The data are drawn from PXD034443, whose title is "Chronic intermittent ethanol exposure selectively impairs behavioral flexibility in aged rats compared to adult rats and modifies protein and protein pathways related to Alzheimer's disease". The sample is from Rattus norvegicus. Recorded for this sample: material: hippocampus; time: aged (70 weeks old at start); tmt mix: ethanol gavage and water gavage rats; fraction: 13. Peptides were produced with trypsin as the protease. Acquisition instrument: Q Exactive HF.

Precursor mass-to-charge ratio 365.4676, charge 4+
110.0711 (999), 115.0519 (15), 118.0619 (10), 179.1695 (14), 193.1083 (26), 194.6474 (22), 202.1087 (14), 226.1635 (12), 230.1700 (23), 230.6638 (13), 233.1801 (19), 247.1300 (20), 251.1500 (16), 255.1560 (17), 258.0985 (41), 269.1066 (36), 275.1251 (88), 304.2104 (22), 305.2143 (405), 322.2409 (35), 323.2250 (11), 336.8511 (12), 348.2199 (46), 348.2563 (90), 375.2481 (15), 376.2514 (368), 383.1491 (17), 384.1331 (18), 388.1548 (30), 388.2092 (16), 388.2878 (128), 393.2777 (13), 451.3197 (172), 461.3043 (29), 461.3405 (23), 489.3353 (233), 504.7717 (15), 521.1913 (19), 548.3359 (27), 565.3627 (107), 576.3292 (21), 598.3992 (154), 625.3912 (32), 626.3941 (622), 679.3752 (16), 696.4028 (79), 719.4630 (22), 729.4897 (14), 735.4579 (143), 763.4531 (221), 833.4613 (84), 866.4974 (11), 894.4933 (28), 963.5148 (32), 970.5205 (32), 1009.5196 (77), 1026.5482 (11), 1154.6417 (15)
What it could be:
  [+304.2071]-ALHHMNK[+304.2071], probability 99%
Modified residues: a TMTpro tag on the N-terminus and a TMTpro tag on K7
Elemental formula: C52[13C]14H109N15[15N]4O15S
Explained intensity: 84%
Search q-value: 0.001
Observed mass: 1457.841 Da
Residues the ladder does not order: none
Peak identities:
- imm H, 110.07
- b_3, 626.39
- intact tag, 305.21
- b_1, 376.25
- b_2, 489.34
- b_4, 763.45
- y_1, 451.32
- a_3, 598.40
- a_4, 735.46
- y_2, 565.36
- a_1, 348.26
- int. HH, 275.13
- y_4, 833.46
- y_3, 696.40
- int. HM, 269.11
- y_5, 970.52
- b_5, 894.49
- y_2-NH3, 548.34
- a_2, 461.34
- int. HH-CO, 247.13
- int. HMN, 383.15
- b_4 3+, 255.16
- int. LHH, 388.21
- y_3-NH3, 679.38
- int. LH, 251.15
- b_6 2+, 504.77
- y_1 2+, 226.16
- b_6 3+, 336.85
- a_5, 866.50